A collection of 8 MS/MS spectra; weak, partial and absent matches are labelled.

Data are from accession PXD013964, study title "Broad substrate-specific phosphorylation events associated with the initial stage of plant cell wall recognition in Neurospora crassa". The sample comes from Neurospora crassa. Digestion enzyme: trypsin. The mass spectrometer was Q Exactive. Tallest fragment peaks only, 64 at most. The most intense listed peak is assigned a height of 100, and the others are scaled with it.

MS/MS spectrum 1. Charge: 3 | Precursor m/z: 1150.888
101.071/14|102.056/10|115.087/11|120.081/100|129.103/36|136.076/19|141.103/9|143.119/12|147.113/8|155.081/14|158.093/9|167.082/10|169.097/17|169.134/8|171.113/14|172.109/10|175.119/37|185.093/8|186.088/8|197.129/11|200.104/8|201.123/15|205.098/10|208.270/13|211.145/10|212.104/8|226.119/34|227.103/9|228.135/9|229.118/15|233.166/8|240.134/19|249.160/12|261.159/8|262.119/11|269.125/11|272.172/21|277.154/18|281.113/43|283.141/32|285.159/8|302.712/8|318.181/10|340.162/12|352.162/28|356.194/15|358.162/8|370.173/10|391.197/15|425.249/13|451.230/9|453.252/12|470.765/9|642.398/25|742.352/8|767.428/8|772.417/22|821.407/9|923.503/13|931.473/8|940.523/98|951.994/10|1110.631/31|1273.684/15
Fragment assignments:
175.119 → y1 +R
642.398 → y6
940.523 → y9 +PSN
470.765 → y9++
1110.631 → y11 +GL
1273.684 → y12 +Y
277.154 → b2 +LY
391.197 → b3 +N
158.093 → y1-NH3
923.503 → y9-NH3
742.352 → b7-H3PO4
249.160 → a2
269.125 → int NPG
283.141 → int PGQ
370.173 → int PGQS
101.071 → Q immonium
136.076 → Y immonium
Assignment: LYNPGNT(+79.97)PDSTPGQSVIGIN(+0.98)AYGLPSNGPSLLR
Estimated confidence: tentative
Alternatives: LYNPGNT(+79.97)PDSTPGQ(+0.98)SVIGINAYGLPSNGPSLLR (speculative); LYNPGNT(+79.97)PDSTPGQSVIGINAYGLPSNGPSLLR at M+1 (speculative)
Deamidation and a 13C precursor both add about 1 Da.

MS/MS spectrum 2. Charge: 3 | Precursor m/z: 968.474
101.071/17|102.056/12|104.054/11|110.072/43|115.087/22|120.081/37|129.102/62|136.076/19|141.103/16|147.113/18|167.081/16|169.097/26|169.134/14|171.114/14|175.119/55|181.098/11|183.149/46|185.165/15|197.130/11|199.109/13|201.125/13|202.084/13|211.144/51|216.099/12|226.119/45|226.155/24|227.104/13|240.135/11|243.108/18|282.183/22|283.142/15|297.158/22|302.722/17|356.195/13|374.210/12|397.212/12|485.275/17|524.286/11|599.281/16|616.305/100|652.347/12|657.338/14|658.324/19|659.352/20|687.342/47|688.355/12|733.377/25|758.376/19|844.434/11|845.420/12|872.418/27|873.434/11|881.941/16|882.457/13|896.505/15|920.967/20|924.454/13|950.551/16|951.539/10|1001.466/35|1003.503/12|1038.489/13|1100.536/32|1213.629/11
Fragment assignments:
175.119 → y1 +R
616.305 → y5
687.342 → y6 +A
758.376 → y7 +A
872.418 → y8 +N
1001.466 → y9 +E
1100.536 → y10 +V
1213.629 → y11 +L
1038.489 → b9
845.420 → b15++
599.281 → y5-NH3
924.454 → y17-NH3++
485.275 → b5-H3PO4
240.135 → int AAP
297.158 → int PQA
356.195 → int LNQ
524.286 → int PQALN
101.071 → Q immonium
102.056 → E immonium
104.054 → M immonium
Assignment: KTATT(+79.97)PMLNPQALNQLVENAAPSQER at M+1
Estimated confidence: tentative
Alternatives: KTAT(+79.97)TPMLNPQALNQLVENAAPSQER at M+1 (speculative); KT(+79.97)ATTPMLNPQALNQLVENAAPSQER at M+1 (speculative)
These differ only in where the modification sits.

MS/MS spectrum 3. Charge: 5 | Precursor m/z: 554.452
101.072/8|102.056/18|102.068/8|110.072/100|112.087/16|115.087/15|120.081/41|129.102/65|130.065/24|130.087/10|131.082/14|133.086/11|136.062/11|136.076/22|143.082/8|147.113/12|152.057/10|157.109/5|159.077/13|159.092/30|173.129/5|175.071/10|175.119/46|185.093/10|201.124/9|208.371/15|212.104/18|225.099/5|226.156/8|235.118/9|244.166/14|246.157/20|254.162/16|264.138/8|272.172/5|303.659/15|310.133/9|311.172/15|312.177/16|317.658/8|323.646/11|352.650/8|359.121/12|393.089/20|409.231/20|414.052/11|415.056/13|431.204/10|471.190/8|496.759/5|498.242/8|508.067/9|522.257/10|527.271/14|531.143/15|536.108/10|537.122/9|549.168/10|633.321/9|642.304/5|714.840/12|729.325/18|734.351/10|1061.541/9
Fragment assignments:
175.119 → y1 +R
312.177 → y2 +H
527.271 → y4 +SQ
264.138 → y4++
642.304 → y5 +D
729.325 → y6 +S
734.351 → y12++
254.162 → b2 +RP
157.109 → y1-H2O
317.658 → b6-H3PO4++
101.072 → Q immonium
110.072 → H immonium
112.087 → R-NH3 immonium
159.092 → W immonium
Assignment: RPS(+79.97)SSHASSLPNRPPN(+0.98)SWSDSQHR
Estimated confidence: speculative
Alternatives: RPS(+79.97)SSHASSLPN(+0.98)RPPNSWSDSQHR (speculative); RPS(+79.97)SSHASSLPNRPPNSWSDSQHR at M+1 (speculative); RPSSS(+79.97)HASSLPNRPPNSWSDSQHR at M+1 (speculative)

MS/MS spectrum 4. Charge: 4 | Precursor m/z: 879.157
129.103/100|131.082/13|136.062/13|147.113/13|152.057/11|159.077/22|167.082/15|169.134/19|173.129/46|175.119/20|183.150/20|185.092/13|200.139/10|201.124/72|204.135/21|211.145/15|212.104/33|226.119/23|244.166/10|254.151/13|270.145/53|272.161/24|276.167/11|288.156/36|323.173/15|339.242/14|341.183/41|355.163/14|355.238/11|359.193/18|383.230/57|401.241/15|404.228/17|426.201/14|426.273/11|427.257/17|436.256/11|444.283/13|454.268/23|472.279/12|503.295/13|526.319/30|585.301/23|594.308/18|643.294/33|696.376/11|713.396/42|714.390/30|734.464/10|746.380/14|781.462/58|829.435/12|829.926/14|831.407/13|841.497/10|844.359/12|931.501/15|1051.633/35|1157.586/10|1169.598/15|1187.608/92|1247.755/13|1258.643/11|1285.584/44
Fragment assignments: none
Assignment: no peptide assigned

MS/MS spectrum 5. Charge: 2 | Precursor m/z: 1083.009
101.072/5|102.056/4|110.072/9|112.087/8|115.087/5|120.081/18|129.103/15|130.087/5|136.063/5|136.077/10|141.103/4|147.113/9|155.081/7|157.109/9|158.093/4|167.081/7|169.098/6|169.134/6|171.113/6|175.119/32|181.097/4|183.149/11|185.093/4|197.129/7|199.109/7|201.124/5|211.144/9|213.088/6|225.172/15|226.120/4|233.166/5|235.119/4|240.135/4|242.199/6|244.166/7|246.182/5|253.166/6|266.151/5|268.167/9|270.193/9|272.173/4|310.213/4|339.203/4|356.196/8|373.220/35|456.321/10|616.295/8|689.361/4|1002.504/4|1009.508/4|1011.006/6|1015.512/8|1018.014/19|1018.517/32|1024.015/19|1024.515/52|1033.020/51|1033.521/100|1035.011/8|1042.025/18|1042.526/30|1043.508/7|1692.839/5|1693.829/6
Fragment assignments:
175.119 → y1 +R
373.220 → y3 +PT
689.361 → y7
270.193 → b2 +RL
157.109 → y1-H2O
158.093 → y1-NH3
356.196 → y3-NH3
253.166 → b2-NH3
1692.839 → b16-H3PO4
242.199 → a2
1033.020 → precursor-H3PO4++
268.167 → int LPG
101.072 → Q immonium
112.087 → R-NH3 immonium
120.081 → F immonium
136.077 → Y immonium
1033.521 → precursor-H3PO4++ isotope
1693.829 → b16-H3PO4 isotope
Assignment: RLPGIMS(+79.97)YFNQSGASTPTR at M+2
Estimated confidence: speculative
Alternatives: RLPGIMSYFNQS(+79.97)GASTPTR at M+2 (speculative); RLPGIMSY(+79.97)FNQSGASTPTR at M+2 (speculative)
These differ only in where the modification sits.

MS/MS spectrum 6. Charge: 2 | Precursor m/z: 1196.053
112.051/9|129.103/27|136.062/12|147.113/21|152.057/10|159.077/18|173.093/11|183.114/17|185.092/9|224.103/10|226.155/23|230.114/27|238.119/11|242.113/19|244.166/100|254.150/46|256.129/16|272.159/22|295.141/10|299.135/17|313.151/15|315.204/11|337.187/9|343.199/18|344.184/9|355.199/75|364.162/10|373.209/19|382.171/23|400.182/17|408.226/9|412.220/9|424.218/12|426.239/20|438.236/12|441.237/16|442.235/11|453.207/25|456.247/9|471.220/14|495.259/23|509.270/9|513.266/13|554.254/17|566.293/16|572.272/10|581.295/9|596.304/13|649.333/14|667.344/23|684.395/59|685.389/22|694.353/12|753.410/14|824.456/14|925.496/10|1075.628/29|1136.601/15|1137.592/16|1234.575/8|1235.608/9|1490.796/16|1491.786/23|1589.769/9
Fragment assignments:
147.113 → y1 +K
244.166 → y2 +P
373.209 → y3 +E
684.395 → y6 +PTL
272.159 → b3 +LSA
343.199 → b4 +A
129.103 → y1-H2O
226.155 → y2-H2O
355.199 → y3-H2O
753.410 → y7-H3PO4
824.456 → y8-H3PO4
925.496 → y9-H3PO4
1234.575 → y12-H3PO4
183.114 → b2-H2O
254.150 → b3-H2O
412.220 → b5-H2O
513.266 → b6-H2O
315.204 → a4
230.114 → int SAA
238.119 → int PSA-H2O
256.129 → int PSA
344.184 → int TLE
426.239 → int PSAVA
441.237 → int PTLE
Assignment: LSAASTATPSAVAS(+79.97)ATAS(+79.97)PTLEPK at M+2
Estimated confidence: tentative
Alternatives: LSAASTAT(+79.97)PSAVASATAS(+79.97)PTLEPK at M+2 (speculative)
These differ only in where the modification sits.

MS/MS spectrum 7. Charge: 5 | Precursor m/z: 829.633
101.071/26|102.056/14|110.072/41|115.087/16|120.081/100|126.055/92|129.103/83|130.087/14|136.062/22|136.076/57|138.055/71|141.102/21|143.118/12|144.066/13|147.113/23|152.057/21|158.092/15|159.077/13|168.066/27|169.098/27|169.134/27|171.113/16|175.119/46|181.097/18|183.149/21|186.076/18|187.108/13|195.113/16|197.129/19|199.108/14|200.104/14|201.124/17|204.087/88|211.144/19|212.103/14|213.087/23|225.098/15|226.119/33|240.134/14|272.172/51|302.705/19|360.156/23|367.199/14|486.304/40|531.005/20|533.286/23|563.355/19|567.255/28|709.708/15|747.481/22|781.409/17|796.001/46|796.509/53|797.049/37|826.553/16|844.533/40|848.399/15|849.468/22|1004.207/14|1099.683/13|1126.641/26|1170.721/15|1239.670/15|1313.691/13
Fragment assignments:
175.119 → y1 +R
486.304 → y4 +PIT
826.553 → y7 +VLK
1099.683 → y10 +SSV
1170.721 → y11 +A
747.481 → y14++ +PLI
796.001 → y15++ +P
531.005 → y15+++
844.533 → y16++ +P
563.355 → y16+++
226.119 → b2 +QP
158.092 → y1-NH3
567.255 → b5-H2O
848.399 → b8-H2O
101.071 → a1
360.156 → int FPD
110.072 → H immonium
120.081 → F immonium
136.076 → Y immonium
796.509 → y15++ isotope
Assignment: QPFPDPPSAQYSLVDHQS(+79.97)PVNAPPPLIASSVVLKPITR at M+1
Estimated confidence: speculative
Alternatives: QPFPDPPSAQY(+79.97)SLVDHQSPVNAPPPLIASSVVLKPITR at M+1 (speculative); QPFPDPPSAQYS(+79.97)LVDHQSPVNAPPPLIASSVVLKPITR at M+1 (speculative); QPFPDPPS(+79.97)AQYSLVDHQSPVNAPPPLIASSVVLKPITR at M+1 (speculative)
These differ only in where the modification sits.

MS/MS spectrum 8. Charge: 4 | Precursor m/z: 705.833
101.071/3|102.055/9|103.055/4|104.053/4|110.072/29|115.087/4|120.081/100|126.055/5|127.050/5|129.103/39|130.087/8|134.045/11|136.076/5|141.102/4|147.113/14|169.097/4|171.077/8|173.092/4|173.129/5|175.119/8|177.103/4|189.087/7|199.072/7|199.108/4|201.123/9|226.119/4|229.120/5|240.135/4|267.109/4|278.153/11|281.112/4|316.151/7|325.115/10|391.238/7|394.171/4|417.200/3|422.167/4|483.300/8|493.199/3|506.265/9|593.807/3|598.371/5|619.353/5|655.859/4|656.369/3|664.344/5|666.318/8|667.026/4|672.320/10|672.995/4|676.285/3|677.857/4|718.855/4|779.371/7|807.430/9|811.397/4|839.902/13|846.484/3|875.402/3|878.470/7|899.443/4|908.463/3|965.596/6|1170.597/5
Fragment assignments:
147.113 → y1 +K
278.153 → y2 +M
391.238 → y3 +L
506.265 → y4 +D
619.353 → y5 +I
807.430 → y7 +TS
878.470 → y8 +A
129.103 → y1-H2O
130.087 → y1-NH3
199.072 → b2-H2O
102.055 → a1
189.087 → a2
141.102 → int PA-CO
169.097 → int PA
173.092 → int AT
173.129 → int SI-CO
201.123 → int SI
229.120 → int ID
267.109 → int HE
316.151 → int SID
417.200 → int TSID
101.071 → Q immonium
104.053 → M immonium
110.072 → H immonium
120.081 → F immonium
Assignment: ESGS(+79.97)PAPREPVVHEGQGFATSIDLMK at M+1
Estimated confidence: fair
Alternatives: ES(+79.97)GSPAPREPVVHEGQGFATSIDLMK at M+1 (speculative)
These differ only in where the modification sits.